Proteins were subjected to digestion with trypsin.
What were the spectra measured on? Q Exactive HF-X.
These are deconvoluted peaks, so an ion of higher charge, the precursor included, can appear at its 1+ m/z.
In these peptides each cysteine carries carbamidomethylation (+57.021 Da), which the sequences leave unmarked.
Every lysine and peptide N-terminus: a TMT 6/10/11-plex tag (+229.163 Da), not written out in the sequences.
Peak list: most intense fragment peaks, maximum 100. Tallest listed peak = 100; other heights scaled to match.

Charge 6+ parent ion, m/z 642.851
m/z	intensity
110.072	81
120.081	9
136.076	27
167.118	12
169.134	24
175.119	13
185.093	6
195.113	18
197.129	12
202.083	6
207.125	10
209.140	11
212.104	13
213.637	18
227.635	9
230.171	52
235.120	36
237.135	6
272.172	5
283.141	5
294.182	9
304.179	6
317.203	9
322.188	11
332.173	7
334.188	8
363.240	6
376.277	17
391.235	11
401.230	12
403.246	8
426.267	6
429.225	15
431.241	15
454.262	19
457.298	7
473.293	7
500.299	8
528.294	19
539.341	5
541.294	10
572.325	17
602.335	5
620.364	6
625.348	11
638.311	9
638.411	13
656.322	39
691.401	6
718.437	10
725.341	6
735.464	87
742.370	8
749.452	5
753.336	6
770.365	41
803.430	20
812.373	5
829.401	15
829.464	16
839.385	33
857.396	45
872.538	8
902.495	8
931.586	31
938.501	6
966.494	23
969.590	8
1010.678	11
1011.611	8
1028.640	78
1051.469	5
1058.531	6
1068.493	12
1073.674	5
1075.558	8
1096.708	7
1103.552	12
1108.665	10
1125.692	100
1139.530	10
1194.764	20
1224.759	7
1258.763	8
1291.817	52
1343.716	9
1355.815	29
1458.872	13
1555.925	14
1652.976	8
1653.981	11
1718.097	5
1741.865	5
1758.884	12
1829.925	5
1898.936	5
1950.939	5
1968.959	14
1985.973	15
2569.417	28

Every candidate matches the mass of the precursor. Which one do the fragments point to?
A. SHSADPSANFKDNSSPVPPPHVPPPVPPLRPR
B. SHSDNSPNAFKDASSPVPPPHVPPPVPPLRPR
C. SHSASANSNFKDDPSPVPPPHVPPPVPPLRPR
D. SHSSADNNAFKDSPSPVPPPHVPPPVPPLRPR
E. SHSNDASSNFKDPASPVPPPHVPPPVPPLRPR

SHSDNSPNAFKDASSPVPPPHVPPPVPPLRPR, choice B. Matched b and y ions per candidate: 16 for A, 22 for B, 15 for C, 15 for D and 16 for E.

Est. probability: 0.99
What each peak is:
| m/z | ion |
|---|---|
| 110.07 | Imm-H |
| 120.08 | Imm-F |
| 167.12 | int(PP-CO) |
| 169.13 | int(PV-CO) |
| 175.12 | y1 |
| 185.09 | int(SP) |
| 195.11 | int(PP) |
| 197.13 | int(PV) |
| 202.08 | int(NS) |
| 207.13 | int(PH-CO) |
| 209.14 | int(HV-CO) |
| 212.10 | int(PN) |
| 227.64 | b2++ |
| 230.17 | tag ion |
| 235.12 | int(PH) |
| 237.14 | int(HV) |
| 272.17 | y2 |
| 283.14 | int(PNA) |
| 294.18 | int(PVP) |
| 317.20 | b1 |
| 332.17 | int(PPH) |
| 334.19 | int(PHV) |
| 391.24 | int(PVPP) |
| 426.27 | a2 |
| 429.23 | int(PPPH) |
| 431.24 | int(PPHV) |
| 454.26 | b2 |
| 473.29 | int(KD) |
| 528.29 | int(PPPHV) |
| 541.29 | b3 |
| 620.36 | int(FKD) |
| 625.35 | int(PVPPPH) |
| 638.31 | b4-H2O |
| 638.41 | y5 |
| 656.32 | b4 |
| 691.40 | int(AFKD) |
| 718.44 | y6-NH3 |
| 735.46 | y6 |
| 742.37 | a5 |
| 753.34 | b5-NH3 |
| 770.37 | b5 |
| 829.40 | a6 |
| 839.39 | b6-H2O |
| 857.40 | b6 |
| 902.50 | int(PNAFKD) |
| 931.59 | y8 |
| 1011.61 | y9-NH3 |
| 1028.64 | y9 |
| 1051.47 | b8-NH3 |
| 1068.49 | b8 |
| 1108.67 | y10-NH3 |
| 1125.69 | y10 |
| 1139.53 | b9 |
| 1224.76 | y11 |
| 1458.87 | y13 |
| 1555.93 | y14 |
| 1652.98 | y15 |
| 1653.98 | y15 13C |
| 1741.87 | b12-NH3 |
| 1758.88 | b12 |
| 1829.93 | b13 |
| 1898.94 | b14-H2O |
| 1985.97 | b15-H2O |